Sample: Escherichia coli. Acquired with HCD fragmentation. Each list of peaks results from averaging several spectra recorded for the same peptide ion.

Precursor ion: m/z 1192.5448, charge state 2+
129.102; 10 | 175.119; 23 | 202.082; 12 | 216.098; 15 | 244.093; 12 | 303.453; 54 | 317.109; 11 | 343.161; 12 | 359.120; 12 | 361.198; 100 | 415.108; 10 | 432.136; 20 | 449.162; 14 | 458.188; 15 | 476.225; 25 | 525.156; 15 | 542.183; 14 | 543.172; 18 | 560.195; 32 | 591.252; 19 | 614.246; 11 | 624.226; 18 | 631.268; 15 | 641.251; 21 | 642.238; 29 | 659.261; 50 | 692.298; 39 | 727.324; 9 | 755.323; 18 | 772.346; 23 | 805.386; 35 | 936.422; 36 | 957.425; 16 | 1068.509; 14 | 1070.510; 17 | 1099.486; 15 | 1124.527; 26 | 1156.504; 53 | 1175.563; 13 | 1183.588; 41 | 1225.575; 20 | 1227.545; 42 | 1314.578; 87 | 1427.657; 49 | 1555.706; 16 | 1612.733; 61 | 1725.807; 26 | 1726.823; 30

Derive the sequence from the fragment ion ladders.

The precursor at m/z 1192.5448 with charge 2+ has a neutral mass of 2383.075 Da.

Series: y; read from: C-terminus; start: water plus a proton (19.018):
y1 175.119: +156.101 = R
y2 361.198: +186.079 = W
y3 476.225: +115.027 = D
y4 591.252: +115.027 = D
y5 692.298: +101.046 = T
y6 805.386: +113.088 = L/I
y7 936.422: +131.036 = M
y8 1099.486: +163.064 = Y
y9 1156.504: +57.018 = G
y10 1227.545: +71.041 = A
y11 1314.578: +87.033 = S
y12 1427.657: +113.079 = L/I
y13 1555.706: +128.049 = Q
y14 1612.733: +57.027 = G
MH+ exceeds the last y ion by 771.35, corresponding to a stretch of undetermined residues

b series from the N-terminal end, starting value H+ (1.007):
b2 202.082: +201.075 = a mass that would fit N + S
b3 317.109: +115.027 = D
b4 432.136: +115.027 = D
b5 560.195: +128.059 = Q
b6 659.261: +99.066 = V
b7 772.346: +113.085 = L/I
b9 957.425: +185.079 = a mass that would fit A + N, or G + Q
b10 1070.510: +113.085 = L/I

So far the sequence reads [201.075 Da]DDQVLGQLSAGYMLTDDWR, with masses in place of the unread parts. I and L are not distinguished.

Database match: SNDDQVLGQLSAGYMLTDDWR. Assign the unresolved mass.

- SN: calculated 201.075, observed 201.075
The whole peptide comes to 2383.075 Da, against 2383.075 measured.

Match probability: 99%
Marked peaks:
- y1, 175.12
- y2, 361.20
- y3, 476.23
- y4, 591.25
- y5, 692.30
- y6, 805.39
- y7, 936.42
- y8, 1099.49
- y9, 1156.50
- y10, 1227.55
- y11, 1314.58
- y12, 1427.66
- y13, 1555.71
- y14, 1612.73
- b2, 202.08
- b3, 317.11
- b4, 432.14
- b5, 560.20
- b6, 659.26
- b7, 772.35
- b9, 957.43
- b10, 1070.51
- b4-NH3, 415.11
- b5-H2O, 542.18
- b5-NH3, 543.17
- b6-H2O, 641.25
- b6-NH3, 642.24
- b7-NH3, 755.32
- a6, 631.27
- SAG internal, 216.10
- DQ internal, 244.09
- DQV internal, 343.16
- DDQ internal, 359.12
- DDQV internal, 458.19